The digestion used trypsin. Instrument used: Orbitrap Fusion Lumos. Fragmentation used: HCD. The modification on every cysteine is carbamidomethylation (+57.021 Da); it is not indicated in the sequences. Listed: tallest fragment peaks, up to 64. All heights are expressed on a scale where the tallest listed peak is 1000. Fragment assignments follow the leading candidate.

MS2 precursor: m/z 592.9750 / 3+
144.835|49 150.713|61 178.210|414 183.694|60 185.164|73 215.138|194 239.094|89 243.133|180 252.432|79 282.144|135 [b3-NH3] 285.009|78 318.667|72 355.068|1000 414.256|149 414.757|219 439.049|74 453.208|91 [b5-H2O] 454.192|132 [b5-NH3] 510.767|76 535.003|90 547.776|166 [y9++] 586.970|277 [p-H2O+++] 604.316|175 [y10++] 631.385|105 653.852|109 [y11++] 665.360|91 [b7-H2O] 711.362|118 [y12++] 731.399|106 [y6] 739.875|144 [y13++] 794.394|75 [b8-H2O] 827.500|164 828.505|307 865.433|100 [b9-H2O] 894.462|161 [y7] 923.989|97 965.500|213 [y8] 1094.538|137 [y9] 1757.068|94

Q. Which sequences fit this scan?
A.
  QGLGDVIEAYEEVAKR	very strong, 99%

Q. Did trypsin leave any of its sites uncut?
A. The count is 1, after K15.

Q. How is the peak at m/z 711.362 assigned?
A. m/z 711.362 corresponds to y12++, i.e. the last 12 residues (DVIEAYEEVAKR), charge 2+.

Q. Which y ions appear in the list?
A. y6, y7, y8, y9, y10, y11, y12 and y13.